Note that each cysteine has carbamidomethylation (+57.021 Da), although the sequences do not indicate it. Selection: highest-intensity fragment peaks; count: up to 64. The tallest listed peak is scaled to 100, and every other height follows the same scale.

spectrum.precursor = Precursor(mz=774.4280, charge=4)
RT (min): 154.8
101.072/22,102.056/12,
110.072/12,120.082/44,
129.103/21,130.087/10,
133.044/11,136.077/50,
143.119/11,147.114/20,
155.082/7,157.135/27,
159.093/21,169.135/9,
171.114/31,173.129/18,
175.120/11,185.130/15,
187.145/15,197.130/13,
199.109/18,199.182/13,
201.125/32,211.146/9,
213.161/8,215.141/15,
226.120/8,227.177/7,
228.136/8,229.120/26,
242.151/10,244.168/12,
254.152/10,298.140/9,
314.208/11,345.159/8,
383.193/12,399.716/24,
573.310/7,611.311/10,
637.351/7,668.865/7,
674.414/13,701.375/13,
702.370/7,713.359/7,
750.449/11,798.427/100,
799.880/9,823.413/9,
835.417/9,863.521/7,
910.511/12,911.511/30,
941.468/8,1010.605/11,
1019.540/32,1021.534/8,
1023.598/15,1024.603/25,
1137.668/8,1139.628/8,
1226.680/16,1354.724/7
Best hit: AICILDHPVPGVELDSLQLIIPQNQVGR
Confidence: 90%
Mods: only the fixed ones | Molecular formula: C137H228N38O41S | Error: +5.9 ppm | Explained intensity: 39% | Bonds covered: 11 of 27 | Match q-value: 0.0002 | Source protein: Rab GDP dissociation inhibitor (GDI1, A0A1D8PFX8) | Organism: Candida albicans | Precursor neutral mass: 3093.683 Da
Fragment matches: y7+ (798.427) | b9+ (1019.540) | y8+ (911.511) | a2+ (157.135) | y9+ (1024.603) | y7++ (399.716) | immonium Q (101.072) | b2+ (185.130) | y6+ (701.375) | immonium H (110.072) | int(PGVE) (383.193) | immonium E (102.056) | y1+ (175.120) | immonium C(cam) (133.044) | int(PGVELD) (611.311) | int(VPG) (254.152) | b7+ (823.413) | y10+ (1137.668) | b3+ (345.159) | y5+ (573.310)

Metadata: Taxon: Candida albicans. Sample conditions: material: isolated mitochondria; extract: FASP trypsin digest. Proteolysis was carried out with trypsin. MS2 spectra: HCD, acquired on LTQ Orbitrap Elite.